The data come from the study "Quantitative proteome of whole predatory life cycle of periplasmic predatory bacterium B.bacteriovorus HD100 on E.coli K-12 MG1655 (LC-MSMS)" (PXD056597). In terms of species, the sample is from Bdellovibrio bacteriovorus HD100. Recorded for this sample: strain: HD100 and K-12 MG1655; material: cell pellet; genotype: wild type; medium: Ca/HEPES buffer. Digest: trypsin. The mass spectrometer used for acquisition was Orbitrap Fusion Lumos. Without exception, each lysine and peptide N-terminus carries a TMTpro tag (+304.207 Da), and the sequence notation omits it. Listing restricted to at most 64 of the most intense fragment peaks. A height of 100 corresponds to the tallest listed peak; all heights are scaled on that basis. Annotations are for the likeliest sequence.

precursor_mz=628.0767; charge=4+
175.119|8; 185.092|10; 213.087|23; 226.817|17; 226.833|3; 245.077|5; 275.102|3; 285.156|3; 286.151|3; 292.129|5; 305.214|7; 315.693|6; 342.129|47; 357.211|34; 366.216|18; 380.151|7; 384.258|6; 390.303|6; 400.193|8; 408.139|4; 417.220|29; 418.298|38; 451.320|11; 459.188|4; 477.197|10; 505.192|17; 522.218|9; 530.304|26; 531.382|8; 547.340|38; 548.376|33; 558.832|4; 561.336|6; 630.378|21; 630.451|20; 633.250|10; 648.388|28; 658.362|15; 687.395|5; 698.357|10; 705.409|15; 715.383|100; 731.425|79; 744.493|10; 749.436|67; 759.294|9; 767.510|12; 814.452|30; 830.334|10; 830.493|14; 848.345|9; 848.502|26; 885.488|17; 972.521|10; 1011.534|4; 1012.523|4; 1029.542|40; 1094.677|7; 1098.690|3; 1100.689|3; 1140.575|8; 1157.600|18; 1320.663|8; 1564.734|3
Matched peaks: y1 +R (175.119), y3 +NQ (417.220), y4 +I (530.304), y5 +Q (658.362), y6 +G (715.383), y7 +V (814.452), y8 +A (885.488), y9 +S (972.521), y10 +G (1029.542), y11 +Q (1157.600), y12 +Y (1320.663), y14 +DE (1564.734), b1 +L (418.298), b2 +E (547.340), b3 +T (648.388), b4 +T (749.436), b5 +V (848.502), y2-NH3 (286.151), y3-NH3 (400.193), y6-NH3 (698.357), y10-H2O (1011.534), y10-NH3 (1012.523), y11-NH3 (1140.575), b3-H2O (630.378), b4-H2O (731.425), b5-H2O (830.493), a1 (390.303), PD-CO internal (185.092), PD internal (213.087), DE internal (245.077), VGQ internal (285.156), YQ internal (292.129), PDE internal (342.129), DEY internal (408.139), PDEY internal (505.192), PDEYQ internal (633.250), tag ion (305.214)
Peptide matches:
1. LETTVPDEYQGSAVGQINQR (very strong)
Mods: only the fixed ones
Elemental formula: C101[13C]7H174N28[15N]2O38
Calculated mass: 2508.2781 Da
Precursor error: -0.2 ppm
Bond coverage: 17 of 19
Protein: Elongation factor G 2 (fusA2, Q6MP77)
Species: Bdellovibrio bacteriovorus
Measured neutral mass: 2508.278 Da
Stretches of unproven order: D7-E8, N18-Q19